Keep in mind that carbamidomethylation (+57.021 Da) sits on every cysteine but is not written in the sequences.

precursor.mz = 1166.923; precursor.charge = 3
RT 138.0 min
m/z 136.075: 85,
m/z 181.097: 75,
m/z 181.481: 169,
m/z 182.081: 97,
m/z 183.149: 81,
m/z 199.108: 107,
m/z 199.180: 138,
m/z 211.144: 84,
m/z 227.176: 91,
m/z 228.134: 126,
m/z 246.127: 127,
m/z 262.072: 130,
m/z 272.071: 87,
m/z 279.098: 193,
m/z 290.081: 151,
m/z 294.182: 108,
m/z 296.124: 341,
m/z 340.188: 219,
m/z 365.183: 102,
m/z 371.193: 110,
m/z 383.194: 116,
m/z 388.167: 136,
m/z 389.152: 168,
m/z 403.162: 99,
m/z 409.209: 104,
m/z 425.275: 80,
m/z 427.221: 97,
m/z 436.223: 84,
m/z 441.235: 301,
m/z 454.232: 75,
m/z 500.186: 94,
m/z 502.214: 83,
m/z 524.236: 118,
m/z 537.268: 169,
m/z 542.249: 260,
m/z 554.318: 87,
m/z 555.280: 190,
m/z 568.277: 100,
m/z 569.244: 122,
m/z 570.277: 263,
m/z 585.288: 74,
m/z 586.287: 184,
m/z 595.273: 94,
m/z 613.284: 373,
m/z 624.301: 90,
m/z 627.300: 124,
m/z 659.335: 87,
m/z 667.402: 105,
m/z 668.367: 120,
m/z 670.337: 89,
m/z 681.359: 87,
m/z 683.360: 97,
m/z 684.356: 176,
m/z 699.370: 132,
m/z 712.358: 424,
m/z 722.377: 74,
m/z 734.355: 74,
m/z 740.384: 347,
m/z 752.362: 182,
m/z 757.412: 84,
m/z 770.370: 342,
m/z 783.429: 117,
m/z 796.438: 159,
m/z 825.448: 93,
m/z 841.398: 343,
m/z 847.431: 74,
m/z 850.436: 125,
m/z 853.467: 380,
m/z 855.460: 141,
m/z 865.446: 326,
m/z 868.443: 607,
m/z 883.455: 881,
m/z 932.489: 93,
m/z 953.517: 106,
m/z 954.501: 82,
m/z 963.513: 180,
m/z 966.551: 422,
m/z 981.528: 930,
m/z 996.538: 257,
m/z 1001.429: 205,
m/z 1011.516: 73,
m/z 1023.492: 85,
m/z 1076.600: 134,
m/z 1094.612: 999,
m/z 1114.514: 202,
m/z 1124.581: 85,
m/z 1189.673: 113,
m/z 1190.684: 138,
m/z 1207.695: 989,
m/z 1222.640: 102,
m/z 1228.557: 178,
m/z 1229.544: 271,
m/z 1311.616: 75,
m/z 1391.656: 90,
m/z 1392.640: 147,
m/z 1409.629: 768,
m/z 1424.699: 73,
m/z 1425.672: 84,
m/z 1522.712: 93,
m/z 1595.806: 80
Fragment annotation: 182.081 = y1 +Y, 296.124 = y2 +N, 409.209 = y3 +L, 569.244 = y4 +C, 1409.629 = y12, 1522.712 = y13 +L, 227.176 = b2 +II, 425.275 = b4 +PT, 667.402 = b6 +LE, 853.467 = b8 +EG, 966.551 = b9 +L, 1094.612 = b10 +Q, 1207.695 = b11 +L, 279.098 = y2-NH3, 1076.600 = b10-H2O, 199.180 = a2, 340.188 = internal PLE, 371.193 = internal PTAT, 383.194 = internal PSPT, 388.167 = internal CLN, 389.152 = internal VEC, 427.221 = internal PLES, 441.235 = internal PTLE, 454.232 = internal PSPTA, 542.249 = internal PLESD, 555.280 = internal PSPTAT, 570.277 = internal PTLEE, 586.287 = internal PTATSQ, 613.284 = internal PLESDA, 627.300 = internal PTLEEG, 136.075 = immonium Y
Top candidate: IIPTLEEGLQLPSPTATSQLPLESDAVECLNY 90%
PTMs: only the fixed ones
Calculated monoisotopic mass: 3497.7487 Da
Bonds covered: 13 of 31
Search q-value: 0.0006
Protein's organism: Homo sapiens
Neutral mass: 3497.747 Da
Specificity: one end was not made by the enzyme
Order taken from the database: P3-T4, L5-E6, E7-G8, P12-Q19, P21-E28

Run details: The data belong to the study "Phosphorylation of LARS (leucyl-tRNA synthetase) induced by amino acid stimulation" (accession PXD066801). Sample organism: Homo sapiens. Sample conditions: strain: HEK293T; material: cells; genotype: overexpression of FLAG-tagged LARS; extract: anti-FLAG affinity purification, in-gel digest of LARS band. Enzyme used for proteolysis: trypsin. The data come from Orbitrap Eclipse.